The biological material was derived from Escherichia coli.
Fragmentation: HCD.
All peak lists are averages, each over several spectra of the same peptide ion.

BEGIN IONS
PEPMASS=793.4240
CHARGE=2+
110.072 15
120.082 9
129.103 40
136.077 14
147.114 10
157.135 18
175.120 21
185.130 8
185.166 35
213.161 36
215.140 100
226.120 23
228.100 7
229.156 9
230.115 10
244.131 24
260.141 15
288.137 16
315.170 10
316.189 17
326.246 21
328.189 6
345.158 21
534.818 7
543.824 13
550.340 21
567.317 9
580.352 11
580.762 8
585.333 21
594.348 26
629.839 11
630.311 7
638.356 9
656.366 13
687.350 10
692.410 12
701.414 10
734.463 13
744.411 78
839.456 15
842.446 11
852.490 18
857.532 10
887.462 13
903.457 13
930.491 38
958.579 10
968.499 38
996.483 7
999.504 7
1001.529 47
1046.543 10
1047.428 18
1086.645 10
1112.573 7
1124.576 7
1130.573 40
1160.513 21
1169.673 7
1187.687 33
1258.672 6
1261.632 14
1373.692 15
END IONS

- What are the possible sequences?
  VLDKEAWPLMVER 99%

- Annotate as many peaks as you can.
  175.120 [y1], 185.166 [a2], 213.161 [b2], 328.189 [b3], 567.317 [b5-H2O], 585.333 [b5], 629.839 [y10^2], 638.356 [b6-H2O], 656.366 [b6], 687.350 [y11^2], 744.411 [y6], 842.446 [b7], 930.491 [y7], 1001.529 [y8], 1130.573 [y9], 1258.672 [y10], 1373.692 [y11]

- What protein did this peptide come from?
  Lipopolysaccharide heptosyltransferase 2 (waaF, P37692), residues 122 to 134.

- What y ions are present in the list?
  y1, y6, y7, y8, y9, y10 and y11.

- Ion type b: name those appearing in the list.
  b2, b3, b5, b6 and b7.

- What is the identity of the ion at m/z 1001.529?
  The ion at m/z 1001.529 is y8, corresponding to the last 8 residues (AWPLMVER), charge 1+.